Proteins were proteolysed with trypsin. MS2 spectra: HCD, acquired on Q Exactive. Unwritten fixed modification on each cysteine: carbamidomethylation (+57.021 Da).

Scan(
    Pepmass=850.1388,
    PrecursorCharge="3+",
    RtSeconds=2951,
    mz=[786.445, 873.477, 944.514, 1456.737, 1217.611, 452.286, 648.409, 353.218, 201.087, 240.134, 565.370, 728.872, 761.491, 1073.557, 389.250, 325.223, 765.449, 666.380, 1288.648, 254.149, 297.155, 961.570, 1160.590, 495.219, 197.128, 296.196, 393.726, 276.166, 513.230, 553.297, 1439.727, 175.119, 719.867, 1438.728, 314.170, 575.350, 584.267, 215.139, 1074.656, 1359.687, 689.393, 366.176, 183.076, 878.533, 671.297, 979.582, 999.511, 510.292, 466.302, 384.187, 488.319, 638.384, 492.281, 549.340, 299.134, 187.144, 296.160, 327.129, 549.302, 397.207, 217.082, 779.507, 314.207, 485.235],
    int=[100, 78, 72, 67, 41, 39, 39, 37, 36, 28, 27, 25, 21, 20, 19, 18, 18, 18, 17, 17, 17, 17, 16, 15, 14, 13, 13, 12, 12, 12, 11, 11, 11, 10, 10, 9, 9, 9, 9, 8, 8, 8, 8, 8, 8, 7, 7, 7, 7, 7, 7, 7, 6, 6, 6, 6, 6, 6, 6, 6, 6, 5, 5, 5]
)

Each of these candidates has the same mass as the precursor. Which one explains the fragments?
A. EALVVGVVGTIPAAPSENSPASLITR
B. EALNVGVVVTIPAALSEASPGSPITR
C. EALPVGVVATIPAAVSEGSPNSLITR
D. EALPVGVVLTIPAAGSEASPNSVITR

D fits best. b and y ions matched to peaks: 5 for A, 5 for B, 11 for C and 24 for D.

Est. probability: 0.99
Annotation: y1 +R 175.12, y2 +T 276.17, y3 +I 389.25, y4 +V 488.32, y5 +S 575.35, y6 +N 689.39, y7 +P 786.45, y7++ 393.73, y8 +S 873.48, y9 +A 944.51, y10 +E 1073.56, y11 +S 1160.59, y12 +G 1217.61, y13 +A 1288.65, y14 +A 1359.69, y15 +P 1456.74, y15++ 728.87, b2 +EA 201.09, b3 +L 314.17, b5 +PV 510.29, b7 +GV 666.38, b8 +V 765.45, b9 +L 878.53, b10 +T 979.58, y15-H2O 1438.73, y15-H2O++ 719.87, b2-H2O 183.08, b3-H2O 296.16, b5-H2O 492.28, b6-H2O 549.30, b10-H2O 961.57, b11-H2O 1074.66, a7 638.38, internal-LT-CO 187.14, internal-PV 197.13, internal-LT 215.14, internal-SE 217.08, internal-PAA 240.13, internal-PVG 254.15, internal-VLT-H2O 296.20, internal-PAAG 297.16, internal-SPN 299.13, internal-VLT 314.21, internal-PVGV 353.22, internal-PAAGS 384.19, internal-PVGVV 452.29, internal-PAAGSE 513.23, internal-PVGVVL 565.37, y15-H2O 13C 1439.73